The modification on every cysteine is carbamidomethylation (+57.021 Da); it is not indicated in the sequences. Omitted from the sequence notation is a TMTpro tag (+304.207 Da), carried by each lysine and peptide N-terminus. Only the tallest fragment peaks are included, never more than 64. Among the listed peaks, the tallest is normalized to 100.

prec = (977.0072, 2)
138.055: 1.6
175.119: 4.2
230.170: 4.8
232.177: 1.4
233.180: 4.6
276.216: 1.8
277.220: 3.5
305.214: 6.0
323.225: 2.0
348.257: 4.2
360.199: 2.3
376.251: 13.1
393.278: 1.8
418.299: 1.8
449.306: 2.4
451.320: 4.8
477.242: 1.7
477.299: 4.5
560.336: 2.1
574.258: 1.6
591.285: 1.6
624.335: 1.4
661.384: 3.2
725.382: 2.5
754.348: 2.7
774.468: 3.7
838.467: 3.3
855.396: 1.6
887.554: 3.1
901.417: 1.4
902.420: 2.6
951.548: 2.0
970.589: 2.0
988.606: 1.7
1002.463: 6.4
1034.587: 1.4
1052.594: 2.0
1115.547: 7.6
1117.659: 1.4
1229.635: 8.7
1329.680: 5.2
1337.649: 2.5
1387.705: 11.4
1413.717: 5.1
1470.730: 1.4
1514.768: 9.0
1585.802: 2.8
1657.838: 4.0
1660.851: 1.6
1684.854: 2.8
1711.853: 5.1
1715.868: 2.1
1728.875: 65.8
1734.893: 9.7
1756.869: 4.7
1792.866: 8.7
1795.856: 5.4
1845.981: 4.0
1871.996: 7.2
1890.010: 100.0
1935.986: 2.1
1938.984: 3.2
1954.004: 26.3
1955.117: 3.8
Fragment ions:
376.251  b_1
1115.547  y_9
1002.463  y_8
305.214  cleaved tag
1329.680  y_11
477.299  b_2
348.257  a_1
175.119  y_1
774.468  b_5-CH4SO
838.467  b_5
661.384  b_4-CH4SO
887.554  b_6-CH4SO
754.348  y_6
725.382  b_4
449.306  a_2
560.336  b_3-CH4SO
951.548  b_6
1052.594  b_7
477.242  y_4
988.606  b_7-CH4SO
591.285  y_5
574.258  y_5-NH3
624.335  b_3
901.417  y_7
1034.587  b_7-H2O
Peptide call: ATM[Oxidation]TILTFYNSQSR (99%)
Modifications: oxidation on M3
Matched intensity: 21%
Backbone bonds with an ion: 11 of 13
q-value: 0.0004
Protein: Complement C3 (C3, A0A9F2KVZ1)
Protein positions: 1328-1341
Taxon: Python bivittatus

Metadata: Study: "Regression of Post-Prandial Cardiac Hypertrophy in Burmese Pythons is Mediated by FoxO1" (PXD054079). Biological source: Python bivittatus. The digestion used trypsin. Instrument: Q Exactive HF-X. Fragment peaks have been charge-reduced to 1+ wherever their charge could be determined.